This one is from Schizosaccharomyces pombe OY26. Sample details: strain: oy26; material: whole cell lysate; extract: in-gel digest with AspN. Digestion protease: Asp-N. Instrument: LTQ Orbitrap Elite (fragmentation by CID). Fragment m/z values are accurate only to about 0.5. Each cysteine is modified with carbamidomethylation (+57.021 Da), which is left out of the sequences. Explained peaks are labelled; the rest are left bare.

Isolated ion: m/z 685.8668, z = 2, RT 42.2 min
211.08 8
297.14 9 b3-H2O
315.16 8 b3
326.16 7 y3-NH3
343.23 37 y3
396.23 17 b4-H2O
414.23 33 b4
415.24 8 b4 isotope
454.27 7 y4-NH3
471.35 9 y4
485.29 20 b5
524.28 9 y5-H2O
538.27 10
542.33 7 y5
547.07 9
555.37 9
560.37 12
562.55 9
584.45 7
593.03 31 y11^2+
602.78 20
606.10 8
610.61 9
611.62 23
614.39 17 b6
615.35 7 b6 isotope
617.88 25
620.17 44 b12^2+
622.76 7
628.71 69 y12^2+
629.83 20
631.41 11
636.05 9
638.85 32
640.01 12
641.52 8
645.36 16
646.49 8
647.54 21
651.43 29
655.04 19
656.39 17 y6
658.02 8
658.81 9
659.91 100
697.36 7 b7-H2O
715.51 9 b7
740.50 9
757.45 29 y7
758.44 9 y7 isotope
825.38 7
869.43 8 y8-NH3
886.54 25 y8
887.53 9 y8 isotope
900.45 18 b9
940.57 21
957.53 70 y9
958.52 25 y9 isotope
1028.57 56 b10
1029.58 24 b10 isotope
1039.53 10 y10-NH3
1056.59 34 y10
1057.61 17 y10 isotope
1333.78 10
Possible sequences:
1) DAKVAETNAKPLN | 99%
Modifications: none; Chemical formula: C58H99N17O21; Precursor mass error: -0.8 ppm; Matched intensity: 58%; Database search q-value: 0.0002; From protein: Ribose-5-phosphate isomerase (rki1, Q9UTL3); Organism: Schizosaccharomyces pombe; Observed mass: 1369.719 Da; Residues whose order the peaks leave open: P11-L12